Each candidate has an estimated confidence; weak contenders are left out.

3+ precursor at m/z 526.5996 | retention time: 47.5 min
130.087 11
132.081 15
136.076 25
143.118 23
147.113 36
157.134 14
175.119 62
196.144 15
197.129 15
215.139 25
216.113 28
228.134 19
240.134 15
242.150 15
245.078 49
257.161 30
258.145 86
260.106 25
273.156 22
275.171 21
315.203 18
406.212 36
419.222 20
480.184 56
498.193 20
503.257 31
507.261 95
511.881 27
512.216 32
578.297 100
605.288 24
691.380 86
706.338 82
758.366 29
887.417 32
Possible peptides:
1. [Carbamidomethyl]-SKQLEDELATMQK	50%
2. SK[Carbamidomethyl]QLEDELATMQK	15%
Precursor neutral mass: 1576.777 Da
What each peak is under the best match: y1-NH3 (130.09), y1 (147.11), int(QL) (242.15), int(ED) (245.08), y2-H2O (257.16), y2-NH3 (258.15), int(MQ) (260.11), b2 (273.16), y2 (275.17), y3 (406.21), y4 (507.26), y5 (578.30), y6 (691.38), b6 (758.37), b7 (887.42)

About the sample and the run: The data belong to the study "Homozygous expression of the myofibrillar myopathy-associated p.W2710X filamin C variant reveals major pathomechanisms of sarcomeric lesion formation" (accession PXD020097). The sample was taken from Mus musculus. The study examines homozygous knock-in mice carrying the myofibrillar myopathy-associated filamin C p.W2711X truncation to uncover mechanisms of sarcomeric lesion formation. Type I and type II fibers were laser-microdissected from soleus muscle of homozygous and wild-type mice and compared by label-free spectral-counting proteomics. Conditions of this sample: material: soleus muscle fiber sarcoplasm, laser-microdissected; extract: tryptic digest. Proteolytic enzyme: trypsin. Recorded on Q Exactive.